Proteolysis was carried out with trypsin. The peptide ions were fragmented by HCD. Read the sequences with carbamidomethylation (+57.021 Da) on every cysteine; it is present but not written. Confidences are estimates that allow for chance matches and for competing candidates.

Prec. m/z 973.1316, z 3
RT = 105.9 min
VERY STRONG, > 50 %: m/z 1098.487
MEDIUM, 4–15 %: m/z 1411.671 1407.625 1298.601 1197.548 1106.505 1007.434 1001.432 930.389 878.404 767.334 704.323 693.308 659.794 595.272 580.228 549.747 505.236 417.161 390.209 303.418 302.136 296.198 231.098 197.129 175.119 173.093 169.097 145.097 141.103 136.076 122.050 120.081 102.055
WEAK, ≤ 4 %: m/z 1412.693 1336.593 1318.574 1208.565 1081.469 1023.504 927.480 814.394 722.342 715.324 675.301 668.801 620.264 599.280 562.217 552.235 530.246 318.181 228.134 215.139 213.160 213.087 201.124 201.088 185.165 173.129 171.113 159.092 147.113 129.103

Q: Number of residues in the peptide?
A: Number of residues: 26.

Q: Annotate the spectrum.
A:
mz,ion
175.119,y1 +R
390.209,y3 +SQ
505.236,y4 +D
620.264,y5 +S[Formyl]
767.334,y6 +F
930.389,y7 +Y
1001.432,y8 +A
1098.487,y9 +P
549.747,y9^2+
1197.548,y10 +V
599.280,y10^2+
1298.601,y11 +T
173.093,b2 +TA
302.136,b3 +E
417.161,b4 +D
580.228,b5 +Y
693.308,b6 +L
1007.434,b9 +GQE
1106.505,b10 +V
1336.593,b12 +TE
1407.625,b13 +A
1081.469,y9-17
562.217,b5-18
675.301,b6-18
1318.574,b12-18
145.097,a2
552.235,a5
141.103,int(PA-28)
169.097,int(PA)
171.113,int(LG)
173.129,int(VT-28)
185.165,int(VI-28)
197.129,int(VP)
201.088,int(AE)
201.124,int(VT)
213.087,int(TE-18)
213.160,int(VI)
215.139,int(IT)
231.098,int(TE)
102.055,immonium E
120.081,immonium F
136.076,immonium Y

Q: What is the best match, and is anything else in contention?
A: {"TAEDYLGQEVTEAVITVPAYFS[Formyl]DSQR": "90%"}

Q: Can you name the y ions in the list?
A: y1, y3, y4, y5, y6, y7, y8, y9, y10 and y11.

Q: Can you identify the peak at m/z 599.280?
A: Ion y10^2+ is the peak at m/z 599.280: the last 10 residues (VPAYFSDSQR), charge 2+.

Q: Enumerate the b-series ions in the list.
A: b2, b3, b4, b5, b6, b9, b10, b12 and b13.

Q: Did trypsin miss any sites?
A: There are none.